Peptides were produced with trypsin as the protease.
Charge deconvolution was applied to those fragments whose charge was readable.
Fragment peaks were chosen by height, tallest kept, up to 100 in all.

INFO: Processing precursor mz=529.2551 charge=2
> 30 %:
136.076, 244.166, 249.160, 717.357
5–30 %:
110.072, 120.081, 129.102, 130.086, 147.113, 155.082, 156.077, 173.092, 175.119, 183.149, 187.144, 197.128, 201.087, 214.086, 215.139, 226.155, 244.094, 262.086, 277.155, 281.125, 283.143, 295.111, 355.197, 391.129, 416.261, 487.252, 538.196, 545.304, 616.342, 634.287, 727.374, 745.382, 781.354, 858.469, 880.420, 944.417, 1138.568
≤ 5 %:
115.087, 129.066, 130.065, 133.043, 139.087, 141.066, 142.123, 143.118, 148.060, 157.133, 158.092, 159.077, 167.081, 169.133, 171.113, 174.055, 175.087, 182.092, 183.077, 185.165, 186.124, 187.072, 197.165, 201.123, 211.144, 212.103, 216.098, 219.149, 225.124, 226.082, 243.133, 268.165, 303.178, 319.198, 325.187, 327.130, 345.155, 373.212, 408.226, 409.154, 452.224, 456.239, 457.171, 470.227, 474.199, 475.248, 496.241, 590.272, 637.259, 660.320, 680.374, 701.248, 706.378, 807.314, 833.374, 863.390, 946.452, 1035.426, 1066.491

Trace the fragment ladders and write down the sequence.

From precursor m/z 529.2551 and charge 2+, the neutral mass comes to 1056.496 Da.

From a start of water plus a proton (19.018), the y ions read from the C-terminal end:
y1 147.113: +128.095 = K
y2 244.166: +97.053 = P
y3 373.212: +129.046 = E
y4 487.252: +114.040 = N
y5 634.287: +147.035 = M(+15.99)
y6 781.354: +147.067 = F
y7 944.417: +163.063 = Y
Remainder from the last y ion to MH+: 113.09 = L/I

Matched peptide: IYFM[+15.9949]NEPK. Calculated mass: 1056.495 Da. The mass differences alone cannot distinguish L from I.

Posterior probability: 99%
Peak labels: 120.08 (immonium F), 129.10 (y1-H2O), 130.09 (y1-NH3), 136.08 (immonium Y), 147.11 (y1), 226.16 (y2-H2O), 244.17 (y2), 249.16 (a2), 277.16 (b2), 355.20 (y3-H2O), 373.21 (y3), 391.13 (int M[+15.9949]NE), 409.15 (int FM[+15.9949]N), 470.23 (y4-NH3), 487.25 (y4), 538.20 (int FM[+15.9949]NE), 634.29 (y5), 717.36 (y6-CH4SO), 781.35 (y6), 880.42 (y7-CH4SO), 944.42 (y7)